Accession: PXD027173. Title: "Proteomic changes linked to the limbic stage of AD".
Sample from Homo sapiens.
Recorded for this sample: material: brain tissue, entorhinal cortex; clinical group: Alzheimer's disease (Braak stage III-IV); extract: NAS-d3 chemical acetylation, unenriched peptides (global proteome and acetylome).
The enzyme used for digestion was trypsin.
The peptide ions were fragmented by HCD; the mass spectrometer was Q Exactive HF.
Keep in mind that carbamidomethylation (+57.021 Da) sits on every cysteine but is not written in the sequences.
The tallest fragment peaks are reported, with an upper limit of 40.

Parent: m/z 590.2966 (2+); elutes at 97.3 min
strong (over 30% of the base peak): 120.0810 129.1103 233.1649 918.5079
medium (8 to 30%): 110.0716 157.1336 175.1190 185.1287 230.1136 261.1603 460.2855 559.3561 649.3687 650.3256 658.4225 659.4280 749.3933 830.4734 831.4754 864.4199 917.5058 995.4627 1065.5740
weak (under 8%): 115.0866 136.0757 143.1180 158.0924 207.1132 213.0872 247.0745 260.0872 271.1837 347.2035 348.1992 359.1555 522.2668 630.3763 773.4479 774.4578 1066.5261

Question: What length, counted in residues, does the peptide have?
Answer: Peptide length = 10 residues.

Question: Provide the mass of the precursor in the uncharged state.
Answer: 1178.579 Da, obtained as 2 × (m/z − 1.00728).

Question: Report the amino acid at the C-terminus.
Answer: R = arginine.

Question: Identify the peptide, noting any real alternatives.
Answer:
1) LAMDVQAFER	0.99

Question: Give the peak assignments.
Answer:
120.0810,imm(F)
157.1336,a2
158.0924,y1-NH3
175.1190,y1
185.1287,b2
522.2668,y4
650.3256,y5
749.3933,y6
864.4199,y7
995.4627,y8

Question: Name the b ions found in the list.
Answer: b2.

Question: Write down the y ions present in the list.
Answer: y1, y4, y5, y6, y7 and y8.

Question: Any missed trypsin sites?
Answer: No.

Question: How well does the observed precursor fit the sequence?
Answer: The expected m/z is 590.2950, making the error +2.8 ppm.